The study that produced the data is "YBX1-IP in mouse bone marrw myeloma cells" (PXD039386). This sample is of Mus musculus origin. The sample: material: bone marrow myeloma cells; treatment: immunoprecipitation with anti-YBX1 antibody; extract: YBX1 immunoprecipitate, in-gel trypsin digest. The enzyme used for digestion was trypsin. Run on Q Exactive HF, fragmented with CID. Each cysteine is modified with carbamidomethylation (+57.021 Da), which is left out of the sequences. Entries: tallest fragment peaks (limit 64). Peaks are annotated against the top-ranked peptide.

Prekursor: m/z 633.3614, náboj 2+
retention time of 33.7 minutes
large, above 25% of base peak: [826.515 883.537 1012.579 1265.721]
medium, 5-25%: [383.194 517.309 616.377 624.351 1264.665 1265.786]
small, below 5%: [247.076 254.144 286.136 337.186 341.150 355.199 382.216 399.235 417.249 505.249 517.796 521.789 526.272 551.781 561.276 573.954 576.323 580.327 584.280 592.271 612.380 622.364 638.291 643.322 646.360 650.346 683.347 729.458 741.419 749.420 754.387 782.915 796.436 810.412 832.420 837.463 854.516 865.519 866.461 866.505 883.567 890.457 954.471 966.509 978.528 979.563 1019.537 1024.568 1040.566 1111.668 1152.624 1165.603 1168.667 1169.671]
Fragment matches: 517.309 y_4, 616.377 y_5 +V, 729.458 y_6 +I, 826.515 y_7 +P, 883.537 y_8 +G, 1012.579 y_9 +E, 1168.667 y_11 +GV, 383.194 b_4, 650.346 b_7 +GPI, 749.420 b_8 +V, 978.528 b_10 +TQ, 399.235 y_3-NH3, 865.519 y_8-H2O, 866.505 y_8-NH3, 576.323 y_11-NH3++, 355.199 a_4, 1265.721 parent
Call: PGVEGPIVTQIR
Certainty: almost certain, 99%
Mods: none
Error: -4.5 ppm
Explained intensity: 67%
From protein: Eukaryotic translation initiation factor 5B (Eif5b, Q05D44)
Position in protein: 887-898
Taxon: Mus musculus
Neutral mass: 1264.708 Da
Termini: one end was not made by the enzyme